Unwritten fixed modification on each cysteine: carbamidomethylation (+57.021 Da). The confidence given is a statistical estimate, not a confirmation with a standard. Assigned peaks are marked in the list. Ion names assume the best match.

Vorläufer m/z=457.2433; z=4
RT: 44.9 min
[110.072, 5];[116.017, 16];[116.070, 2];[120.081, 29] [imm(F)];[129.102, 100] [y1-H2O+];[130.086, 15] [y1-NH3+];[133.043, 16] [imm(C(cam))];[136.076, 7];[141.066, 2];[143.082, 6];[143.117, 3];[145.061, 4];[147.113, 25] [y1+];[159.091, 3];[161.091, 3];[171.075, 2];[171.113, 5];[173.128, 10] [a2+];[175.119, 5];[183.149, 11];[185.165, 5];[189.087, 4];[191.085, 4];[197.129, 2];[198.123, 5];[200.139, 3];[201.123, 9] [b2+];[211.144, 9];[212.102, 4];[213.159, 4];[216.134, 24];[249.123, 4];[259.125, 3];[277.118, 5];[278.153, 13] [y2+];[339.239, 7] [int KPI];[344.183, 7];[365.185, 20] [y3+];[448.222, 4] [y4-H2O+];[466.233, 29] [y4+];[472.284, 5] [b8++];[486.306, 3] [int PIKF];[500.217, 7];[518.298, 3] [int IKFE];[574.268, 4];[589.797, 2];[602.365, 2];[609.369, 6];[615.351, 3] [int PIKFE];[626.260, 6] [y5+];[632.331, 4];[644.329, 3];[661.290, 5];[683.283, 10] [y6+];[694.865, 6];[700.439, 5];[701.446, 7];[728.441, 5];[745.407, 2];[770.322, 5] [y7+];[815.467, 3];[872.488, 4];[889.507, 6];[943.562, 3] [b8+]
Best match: ISKPIKFELSGCTSMK
Confidence in the match: confident, 99%
PTMs: only the fixed ones | Calculated monoisotopic mass: 1824.9478 Da | Protein's organism: Homo sapiens

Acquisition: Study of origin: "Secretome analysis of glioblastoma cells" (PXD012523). The sample was taken from Homo sapiens. Sample details: strain: LN308 glioblastoma cell line; material: conditioned medium (secretome); medium: serum-free DMEM; extract: ethanol-precipitated proteins, tryptic digest. Peptides were generated by digestion with trypsin. Acquisition details: instrument Q Exactive, fragmentation HCD.